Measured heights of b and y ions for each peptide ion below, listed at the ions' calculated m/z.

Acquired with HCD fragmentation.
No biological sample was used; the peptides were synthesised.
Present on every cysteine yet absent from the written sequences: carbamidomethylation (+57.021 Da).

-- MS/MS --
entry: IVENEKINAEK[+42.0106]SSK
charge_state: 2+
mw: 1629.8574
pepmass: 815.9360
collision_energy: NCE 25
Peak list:
• 147.1128  0.05 = y1
• 213.1598  0.18 = b2
• 234.1448  0.08 = y2
• 321.1768  0.21 = y3
• 491.2824  0.24 = y4
• 585.2878  0.19 = b5
• 620.3250  0.08 = y5
• 645.3384  0.40 = y11++
• 655.8512  0.05 = b11++
• 691.3621  0.07 = y6
• 709.8597  1.00 = y12++
• 713.3828  0.07 = b6
• 759.3939  0.37 = y13++
• 805.4050  0.60 = y7
• 826.4669  0.22 = b7
• 918.4891  0.39 = y8
• 1011.5469  0.06 = b9
• 1046.5841  0.32 = y9
• 1140.5895  0.17 = b10
• 1175.6266  0.15 = y10
• 1289.6696  0.15 = y11
• 1310.6951  0.07 = b11
• 1418.7122  0.18 = y12

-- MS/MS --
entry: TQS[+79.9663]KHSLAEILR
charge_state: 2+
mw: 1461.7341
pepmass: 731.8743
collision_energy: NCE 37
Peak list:
• 175.1190  0.33 = y1
• 230.1135  0.10 = b2
• 288.2030  0.06 = y2
• 401.2871  0.13 = y3
• 469.7745  0.20 = y8++
• 530.3297  0.07 = y4
• 533.8220  0.05 = y9++
• 601.3668  0.20 = y5
• 714.4509  0.20 = y6
• 801.4828  0.96 = y7
• 938.5418  1.00 = y8
• 1066.6367  0.23 = y9

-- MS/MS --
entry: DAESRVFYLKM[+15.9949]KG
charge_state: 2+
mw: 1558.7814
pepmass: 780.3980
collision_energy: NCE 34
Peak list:
• 187.0713  0.11 = b2
• 204.1343  0.76 = y2
• 316.1139  0.07 = b3
• 351.1697  0.64 = y3
• 479.2646  0.16 = y4
• 484.7273  0.03 = b8++
• 559.2471  0.16 = b5
• 592.3487  0.04 = y5
• 622.8446  0.05 = y10++
• 658.3155  0.10 = b6
• 678.8345  0.15 = b11++
• 722.8845  0.07 = y12++
• 742.8820  0.07 = b12++
• 755.4120  0.03 = y6
• 805.3839  0.25 = b7
• 968.4472  0.42 = b8
• 1081.5312  0.64 = b9
• 1209.6262  1.00 = b10
• 1356.6616  0.04 = b11

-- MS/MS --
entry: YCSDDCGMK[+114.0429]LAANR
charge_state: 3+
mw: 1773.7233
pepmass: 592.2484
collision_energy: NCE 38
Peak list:
• 175.1190  0.60 = y1
• 289.1619  0.14 = y2
• 324.1013  0.13 = b2
• 360.1990  0.43 = y3
• 431.2361  0.96 = y4
• 526.1602  0.03 = b4
• 544.3202  1.00 = y5
• 567.7790  0.03 = y9++
• 625.2924  0.10 = y10++
• 641.1872  0.04 = b5
• 786.4581  0.46 = y6
• 917.4985  0.18 = y7
• 974.5200  0.37 = y8
• 1134.5507  0.11 = y9
• 1249.5776  0.04 = y10
• 1364.6045  0.05 = y11

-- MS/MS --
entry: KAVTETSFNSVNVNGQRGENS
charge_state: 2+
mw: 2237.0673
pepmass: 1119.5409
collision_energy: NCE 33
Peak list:
• 200.1394  0.23 = b2
• 220.0928  0.04 = y2
• 299.2078  0.71 = b3
• 400.2554  0.34 = b4
• 529.2980  0.49 = b5
• 562.2579  0.23 = y5
• 630.3457  0.31 = b6
• 690.3165  0.06 = y6
• 717.3777  0.22 = b7
• 747.3380  0.60 = y7
• 861.3809  0.91 = y8
• 864.4462  0.24 = b8
• 916.9661  0.08 = b17++
• 960.4493  0.50 = y9
• 970.4407  0.05 = y18++
• 978.4891  0.20 = b9
• 1009.9982  0.07 = b19++
• 1065.5211  0.11 = b10
• 1067.0197  0.10 = b20++
• 1074.4923  1.00 = y10
• 1164.5895  0.14 = b11
• 1173.5607  0.38 = y11
• 1260.5928  0.49 = y12
• 1278.6324  0.11 = b12
• 1374.6356  0.46 = y13
• 1377.7009  0.06 = b13
• 1521.7041  0.18 = y14
• 1608.7361  0.05 = y15

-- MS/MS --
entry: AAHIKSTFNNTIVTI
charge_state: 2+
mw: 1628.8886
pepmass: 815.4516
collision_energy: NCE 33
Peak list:
• 132.1019  0.09 = y1
• 233.1496  0.63 = y2
• 280.1404  1.00 = b3
• 332.2180  0.09 = y3
• 393.2245  0.50 = b4
• 485.7589  0.09 = b9++
• 521.3195  0.13 = b5
• 542.7803  0.24 = b10++
• 593.3042  0.89 = b11++
• 608.3515  0.09 = b6
• 649.8462  0.24 = b12++
• 699.3804  0.07 = b13++
• 709.3992  0.11 = b7
• 856.4676  0.13 = b8
• 970.5105  0.20 = b9
• 1084.5535  0.13 = b10
• 1185.6011  0.20 = b11
• 1298.6852  0.15 = b12
• 1397.7535  0.07 = b13

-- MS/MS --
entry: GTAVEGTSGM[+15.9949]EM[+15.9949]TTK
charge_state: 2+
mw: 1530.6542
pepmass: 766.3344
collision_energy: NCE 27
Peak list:
• 147.1128  0.04 = y1
• 159.0764  0.03 = b2
• 230.1135  0.19 = b3
• 248.1605  0.06 = y2
• 329.1819  0.33 = b4
• 349.2082  0.08 = y3
• 458.2245  0.18 = b5
• 458.6912  0.01 = y8++
• 496.2436  0.07 = y4
• 509.2150  0.01 = y9++
• 515.2460  0.03 = b6
• 537.7257  0.04 = y10++
• 602.2470  0.11 = y11++
• 616.2937  0.04 = b7
• 625.2861  0.07 = y5
• 651.7812  0.16 = y12++
• 687.2998  0.05 = y13++
• 703.3257  0.03 = b8
• 772.3215  0.04 = y6
• 829.3430  0.31 = y7
• 907.3826  0.01 = b10
• 916.3751  0.46 = y8
• 1017.4227  0.24 = y9
• 1074.4442  1.00 = y10
• 1183.4606  0.01 = b12
• 1203.4868  0.87 = y11
• 1284.5083  0.03 = b13
• 1302.5552  0.09 = y12
• 1373.5923  0.02 = y13

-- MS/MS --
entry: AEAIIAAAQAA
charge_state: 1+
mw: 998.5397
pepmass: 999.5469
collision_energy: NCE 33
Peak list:
• 201.0870  0.25 = b2
• 272.1241  1.00 = b3
• 289.1506  0.06 = y3
• 360.1878  0.04 = y4
• 385.2082  0.94 = b4
• 431.2249  0.02 = y5
• 498.2922  0.32 = b5
• 502.2620  0.03 = y6
• 569.3293  0.47 = b6
• 640.3665  0.42 = b7
• 711.4036  0.21 = b8
• 839.4622  0.06 = b9
• 910.4993  0.09 = b10

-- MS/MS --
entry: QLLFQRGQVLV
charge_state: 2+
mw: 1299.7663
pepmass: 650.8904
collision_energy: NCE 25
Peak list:
• 118.0863  0.04 = y1
• 231.1703  0.47 = y2
• 242.1499  0.39 = b2
• 330.2387  0.06 = y3
• 355.2340  0.24 = b3
• 422.2454  0.11 = b7++
• 473.7771  0.02 = y8++
• 486.2747  0.32 = b8++
• 502.3024  0.05 = b4
• 515.3188  0.02 = y5
• 530.3191  0.02 = y9++
• 535.8089  1.00 = b9++
• 592.3510  0.47 = b10++
• 630.3610  0.02 = b5
• 671.4199  0.09 = y6
• 786.4621  0.05 = b6
• 799.4785  0.17 = y7
• 843.4835  0.02 = b7
• 946.5469  0.40 = y8
• 971.5421  0.16 = b8
• 1059.6310  0.49 = y9
• 1070.6106  0.32 = b9
• 1172.7150  0.03 = y10
• 1183.6946  0.02 = b10

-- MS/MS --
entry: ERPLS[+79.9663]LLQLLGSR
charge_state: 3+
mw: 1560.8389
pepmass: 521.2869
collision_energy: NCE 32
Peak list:
• 175.1190  0.07 = y1
• 216.6319  0.07 = y4++
• 262.1510  0.03 = y2
• 273.1739  0.03 = y5++
• 286.1510  0.06 = b2
• 319.1725  0.85 = y3
• 337.2032  0.02 = y6++
• 432.2565  0.99 = y4
• 445.2308  0.04 = b7++
• 496.2878  0.03 = b4
• 509.2601  0.03 = b8++
• 545.3406  1.00 = y5
• 673.3992  0.73 = y6
• 776.3702  0.06 = b6
• 786.4832  0.05 = y7
• 889.4543  0.10 = b7
• 1017.5129  0.07 = b8
• 1130.5969  0.03 = b9

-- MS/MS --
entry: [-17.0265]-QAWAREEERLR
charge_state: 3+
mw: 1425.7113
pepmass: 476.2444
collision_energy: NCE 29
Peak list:
• 175.1190  0.17 = y1
• 183.0764  0.03 = b2
• 222.6557  0.14 = y3++
• 287.1770  1.00 = y4++
• 288.2030  0.03 = y2
• 351.6983  0.23 = y5++
• 369.1557  0.12 = b3
• 416.2196  0.09 = y6++
• 494.2701  0.02 = y7++
• 570.2651  0.11 = b9++
• 596.2939  0.07 = b5
• 622.8284  0.02 = y9++
• 626.8071  0.04 = b10++
• 725.3365  0.08 = b6
• 854.3792  0.48 = b7
• 983.4218  0.04 = b8

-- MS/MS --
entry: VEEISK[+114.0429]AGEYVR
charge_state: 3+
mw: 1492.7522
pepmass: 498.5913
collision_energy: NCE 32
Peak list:
• 175.1190  0.15 = y1
• 229.1183  0.49 = b2
• 274.1874  0.08 = y2
• 312.1610  0.06 = y5++
• 358.1609  0.22 = b3
• 437.2507  0.27 = y3
• 468.7485  0.13 = y7++
• 471.2449  0.04 = b4
• 512.2645  0.24 = y8++
• 558.2770  0.02 = b5
• 566.2933  0.14 = y4
• 568.8066  0.08 = y9++
• 623.3148  0.98 = y5
• 633.3279  0.02 = y10++
• 660.3275  0.03 = b11++
• 694.3519  1.00 = y6
• 697.8492  0.02 = y11++
• 936.4897  0.10 = y7
• 1023.5218  0.28 = y8
• 1136.6058  0.03 = y9

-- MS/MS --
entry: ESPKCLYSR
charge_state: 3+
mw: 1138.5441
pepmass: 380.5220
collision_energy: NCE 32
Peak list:
• 175.1190  0.39 = y1
• 213.1108  0.03 = y3++
• 217.0819  0.03 = b2
• 262.1510  0.92 = y2
• 413.7156  0.13 = y6++
• 425.2143  1.00 = y3
• 462.2420  0.11 = y7++
• 538.2984  0.22 = y4
• 698.3290  0.44 = y5
• 826.4240  0.10 = y6

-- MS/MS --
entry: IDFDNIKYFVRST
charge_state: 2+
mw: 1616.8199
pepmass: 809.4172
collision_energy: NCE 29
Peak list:
• 120.0655  0.05 = y1
• 229.1183  0.30 = b2
• 363.1987  0.22 = y3
• 376.1867  0.06 = b3
• 450.7505  0.05 = y7++
• 462.2671  0.16 = y4
• 491.2137  0.12 = b4
• 564.3140  0.20 = y9++
• 605.2566  0.31 = b5
• 609.3355  0.52 = y5
• 621.8275  0.16 = y10++
• 695.3617  0.86 = y11++
• 706.3721  0.08 = b11++
• 718.3406  0.19 = b6
• 749.8881  0.05 = b12++
• 752.8752  0.41 = y12++
• 772.3988  0.89 = y6
• 900.4938  1.00 = y7
• 1009.4989  0.17 = b8
• 1013.5778  0.19 = y8
• 1127.6207  0.14 = y9
• 1156.5674  0.03 = b9
• 1242.6477  0.12 = y10
• 1255.6357  0.05 = b10
• 1389.7162  0.06 = y11
• 1504.7430  0.03 = y12